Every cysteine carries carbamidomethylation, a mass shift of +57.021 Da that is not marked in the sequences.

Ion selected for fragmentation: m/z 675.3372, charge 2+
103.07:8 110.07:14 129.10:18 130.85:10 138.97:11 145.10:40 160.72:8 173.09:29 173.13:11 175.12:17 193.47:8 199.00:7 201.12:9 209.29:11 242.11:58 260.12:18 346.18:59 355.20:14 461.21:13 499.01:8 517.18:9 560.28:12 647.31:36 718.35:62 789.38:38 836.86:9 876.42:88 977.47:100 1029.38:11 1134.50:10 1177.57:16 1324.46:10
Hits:
1) TASLTSAASVDGNR 0.99
Mods: none; Monoisotopic mass: 1348.6583 Da; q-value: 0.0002; Protein match: Protein NDRG2 (NDRG2, Q9UN36); Residues: 330-343; Precursor neutral mass: 1348.660 Da; Order not fixed by the main ion series: T1-A2, G12-N13
Fragment assignments: y10+ = 977.47, y9+ = 876.42, y7+ = 718.35, y3+ = 346.18, b3-H2O+ = 242.11, a2+ = 145.10, y8+ = 789.38, y6+ = 647.31, b2+ = 173.09, b3+ = 260.12, y1+ = 175.12, y12+ = 1177.57, b4-H2O+ = 355.20, y4+ = 461.21, y5+ = 560.28, SL-CO internal = 173.13, SL internal = 201.12

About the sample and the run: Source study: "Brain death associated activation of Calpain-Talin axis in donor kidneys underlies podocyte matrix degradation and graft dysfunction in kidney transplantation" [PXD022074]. The sample was obtained from Homo sapiens. The sample: run type: fraction series; material: kidney cortex biopsy, pooled; fraction: gel slice 15. Peptides were produced with trypsin as the protease. Spectrometer: Q Exactive HF.